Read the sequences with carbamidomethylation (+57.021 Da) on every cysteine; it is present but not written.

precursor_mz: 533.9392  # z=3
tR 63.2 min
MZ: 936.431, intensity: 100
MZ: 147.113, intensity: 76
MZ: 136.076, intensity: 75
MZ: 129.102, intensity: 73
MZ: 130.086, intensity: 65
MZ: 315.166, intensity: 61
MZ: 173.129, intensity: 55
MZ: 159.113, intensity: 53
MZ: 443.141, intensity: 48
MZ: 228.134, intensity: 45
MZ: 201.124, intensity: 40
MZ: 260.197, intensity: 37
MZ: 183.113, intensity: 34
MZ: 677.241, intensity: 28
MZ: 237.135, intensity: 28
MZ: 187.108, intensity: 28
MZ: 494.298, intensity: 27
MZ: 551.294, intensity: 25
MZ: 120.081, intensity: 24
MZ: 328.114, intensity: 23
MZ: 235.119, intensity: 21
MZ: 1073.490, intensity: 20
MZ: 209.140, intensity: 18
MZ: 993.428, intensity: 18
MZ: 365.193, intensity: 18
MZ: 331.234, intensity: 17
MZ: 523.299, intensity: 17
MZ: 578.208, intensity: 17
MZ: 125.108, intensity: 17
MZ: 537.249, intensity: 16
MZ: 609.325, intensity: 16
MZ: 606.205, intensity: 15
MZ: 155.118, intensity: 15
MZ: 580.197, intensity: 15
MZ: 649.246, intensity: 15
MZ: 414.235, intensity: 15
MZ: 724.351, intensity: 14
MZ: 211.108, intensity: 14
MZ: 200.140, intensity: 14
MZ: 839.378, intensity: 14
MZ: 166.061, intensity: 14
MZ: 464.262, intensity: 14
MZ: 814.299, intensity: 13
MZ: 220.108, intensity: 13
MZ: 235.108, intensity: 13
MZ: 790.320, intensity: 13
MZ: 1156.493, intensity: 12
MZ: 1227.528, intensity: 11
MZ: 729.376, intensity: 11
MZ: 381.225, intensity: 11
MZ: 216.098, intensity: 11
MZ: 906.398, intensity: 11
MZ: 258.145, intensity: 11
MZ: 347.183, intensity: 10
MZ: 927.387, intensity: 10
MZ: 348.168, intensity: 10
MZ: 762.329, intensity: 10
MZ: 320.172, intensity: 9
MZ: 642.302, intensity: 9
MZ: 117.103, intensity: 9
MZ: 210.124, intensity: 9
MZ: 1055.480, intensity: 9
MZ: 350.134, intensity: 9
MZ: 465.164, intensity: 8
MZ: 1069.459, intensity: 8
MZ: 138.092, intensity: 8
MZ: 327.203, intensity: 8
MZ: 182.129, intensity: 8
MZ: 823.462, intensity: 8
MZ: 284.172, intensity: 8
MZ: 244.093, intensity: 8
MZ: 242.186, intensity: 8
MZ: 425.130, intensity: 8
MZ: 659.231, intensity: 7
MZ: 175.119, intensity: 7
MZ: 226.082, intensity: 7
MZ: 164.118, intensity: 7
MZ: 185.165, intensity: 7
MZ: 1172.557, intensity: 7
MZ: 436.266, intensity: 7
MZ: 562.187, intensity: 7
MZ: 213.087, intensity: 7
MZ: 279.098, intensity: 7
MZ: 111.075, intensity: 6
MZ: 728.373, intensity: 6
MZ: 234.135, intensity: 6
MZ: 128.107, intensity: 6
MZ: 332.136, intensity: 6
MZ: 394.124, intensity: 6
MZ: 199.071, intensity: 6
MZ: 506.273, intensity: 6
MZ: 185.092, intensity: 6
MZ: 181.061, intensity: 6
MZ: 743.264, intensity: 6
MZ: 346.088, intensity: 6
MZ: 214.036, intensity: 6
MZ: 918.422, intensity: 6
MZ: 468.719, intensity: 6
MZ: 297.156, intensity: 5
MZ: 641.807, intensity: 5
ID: LSVQVHPDDDYALK
Reliability: 99%
PTMs: none
Formula: C71H110N18O24
Calculated mass: 1598.7940 Da
Matched intensity: 56%
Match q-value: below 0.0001
Precursor neutral mass: 1598.796 Da
Residues whose order the peaks leave open: L1-S2, V3-Q4
Annotation: 129.102 (y1-18), 130.086 (y1-17), 136.076 (imm. Y), 147.113 (y1), 173.129 (a2), 183.113 (b2-18), 201.124 (b2), 242.186 (y2-18), 260.197 (y2), 297.156 (internal SVQ-18), 315.166 (internal SVQ), 327.203 (internal VQV), 328.114 (internal PDD), 331.234 (y3), 346.088 (internal DDD), 350.134 (internal DYA), 365.193 (internal QVH), 394.124 (internal DDY), 414.235 (internal SVQV), 443.141 (internal PDDD), 464.262 (internal VQVH), 465.164 (internal DDYA), 468.719 (y8(2+)), 494.298 (y4), 537.249 (y9(2+)), 606.205 (internal PDDDY), 609.325 (y5), 641.807 (y11-18(2+)), 642.302 (y11-17(2+)), 677.241 (internal PDDDYA), 724.351 (y6), 839.378 (y7), 918.422 (y8-18), 936.431 (y8), 1055.480 (y9-18), 1073.490 (y9), 1172.557 (y10)

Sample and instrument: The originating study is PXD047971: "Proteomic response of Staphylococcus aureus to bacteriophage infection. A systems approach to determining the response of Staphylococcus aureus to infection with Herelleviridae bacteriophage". Sampled organism(s): Staphylococcus aureus. Conditions of this sample: strain: SA191REV (sequence type 239); material: cells; medium: LB. Digest: trypsin. Instrument for these spectra: Q Exactive HF.